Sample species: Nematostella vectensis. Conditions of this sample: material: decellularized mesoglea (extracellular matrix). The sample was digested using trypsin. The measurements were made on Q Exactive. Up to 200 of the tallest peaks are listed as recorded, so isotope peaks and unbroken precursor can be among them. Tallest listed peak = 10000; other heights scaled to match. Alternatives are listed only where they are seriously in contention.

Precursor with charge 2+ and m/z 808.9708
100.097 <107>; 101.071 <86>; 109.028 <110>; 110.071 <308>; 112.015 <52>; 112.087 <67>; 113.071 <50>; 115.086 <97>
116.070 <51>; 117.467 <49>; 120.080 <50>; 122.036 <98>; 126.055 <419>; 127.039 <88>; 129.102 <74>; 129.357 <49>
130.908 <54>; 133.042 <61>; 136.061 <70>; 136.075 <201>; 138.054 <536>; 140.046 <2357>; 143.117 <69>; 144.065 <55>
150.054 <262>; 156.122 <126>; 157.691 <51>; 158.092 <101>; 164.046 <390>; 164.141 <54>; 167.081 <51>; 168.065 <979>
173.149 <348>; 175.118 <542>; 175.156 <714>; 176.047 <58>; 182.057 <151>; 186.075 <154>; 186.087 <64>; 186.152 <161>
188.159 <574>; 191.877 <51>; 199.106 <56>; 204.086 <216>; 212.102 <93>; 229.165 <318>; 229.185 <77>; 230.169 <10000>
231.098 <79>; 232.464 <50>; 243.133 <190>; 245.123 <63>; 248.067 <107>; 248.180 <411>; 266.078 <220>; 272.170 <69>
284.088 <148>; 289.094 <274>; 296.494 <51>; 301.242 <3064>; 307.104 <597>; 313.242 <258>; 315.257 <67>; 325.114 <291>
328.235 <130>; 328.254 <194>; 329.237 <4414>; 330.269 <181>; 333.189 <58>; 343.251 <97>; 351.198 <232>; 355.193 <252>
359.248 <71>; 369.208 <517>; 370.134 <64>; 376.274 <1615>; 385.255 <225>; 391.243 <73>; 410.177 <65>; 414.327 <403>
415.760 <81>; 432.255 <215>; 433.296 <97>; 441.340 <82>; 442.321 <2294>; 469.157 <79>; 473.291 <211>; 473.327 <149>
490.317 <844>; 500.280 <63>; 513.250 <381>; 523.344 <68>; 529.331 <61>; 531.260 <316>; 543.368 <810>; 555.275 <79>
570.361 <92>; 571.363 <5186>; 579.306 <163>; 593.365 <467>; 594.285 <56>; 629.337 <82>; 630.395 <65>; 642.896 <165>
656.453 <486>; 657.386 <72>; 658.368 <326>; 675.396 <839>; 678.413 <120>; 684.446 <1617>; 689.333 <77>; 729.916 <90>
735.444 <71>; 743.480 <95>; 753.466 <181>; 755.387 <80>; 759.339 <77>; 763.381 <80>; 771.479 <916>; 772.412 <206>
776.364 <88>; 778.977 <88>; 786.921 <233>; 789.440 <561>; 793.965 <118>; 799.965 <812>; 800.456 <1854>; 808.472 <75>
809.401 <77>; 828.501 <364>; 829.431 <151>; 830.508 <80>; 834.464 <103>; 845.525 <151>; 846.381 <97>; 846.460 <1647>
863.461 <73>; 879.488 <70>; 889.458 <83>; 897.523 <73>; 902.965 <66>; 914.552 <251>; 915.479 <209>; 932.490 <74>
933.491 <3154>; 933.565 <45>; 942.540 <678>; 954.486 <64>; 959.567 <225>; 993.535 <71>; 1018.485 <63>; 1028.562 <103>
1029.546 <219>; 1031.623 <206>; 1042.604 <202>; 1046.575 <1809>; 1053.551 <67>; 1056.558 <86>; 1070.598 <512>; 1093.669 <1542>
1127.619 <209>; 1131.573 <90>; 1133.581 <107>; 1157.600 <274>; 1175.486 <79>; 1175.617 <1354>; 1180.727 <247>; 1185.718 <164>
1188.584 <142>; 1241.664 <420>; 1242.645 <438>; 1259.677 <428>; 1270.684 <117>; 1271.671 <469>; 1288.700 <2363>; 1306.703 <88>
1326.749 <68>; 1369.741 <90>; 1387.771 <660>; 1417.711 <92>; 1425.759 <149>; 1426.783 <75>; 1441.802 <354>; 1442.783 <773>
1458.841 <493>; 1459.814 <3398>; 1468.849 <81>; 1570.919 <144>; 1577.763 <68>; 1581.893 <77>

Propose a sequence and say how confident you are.
  [+229.1629]-VLEISGNQGNK[+229.1629], secure

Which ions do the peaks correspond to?
immonium Q	101.07
internal QG-CO	158.09
internal QG	186.09
whole tag	230.17
internal LE	243.13
a1	301.24
b1	329.24
y1-NH3	359.25
y1	376.27
a2	414.33
b2	442.32
y2-NH3	473.29
y2	490.32
y3-H2O	529.33
a3	543.37
b3	571.36
y9-H2O++	579.31
a4	656.45
y4-H2O	657.39
y4-NH3	658.37
y4	675.40
b4	684.45
a5	743.48
b5-H2O	753.47
b5	771.48
y5-NH3	772.41
y5	789.44
precursor-H2O++	799.97
precursor-NH3++	800.46
b6	828.50
y6-NH3	829.43
y6	846.46
a7	914.55
y7-H2O	915.48
y7	933.49
b7	942.54
y8-H2O	1028.56
y8-NH3	1029.55
a8	1042.60
y8	1046.58
b8	1070.60
b9	1127.62
y9-H2O	1157.60
y9	1175.62
b10	1241.66
y10-H2O	1270.68
y10-NH3	1271.67
y10	1288.70

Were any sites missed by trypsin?
Zero.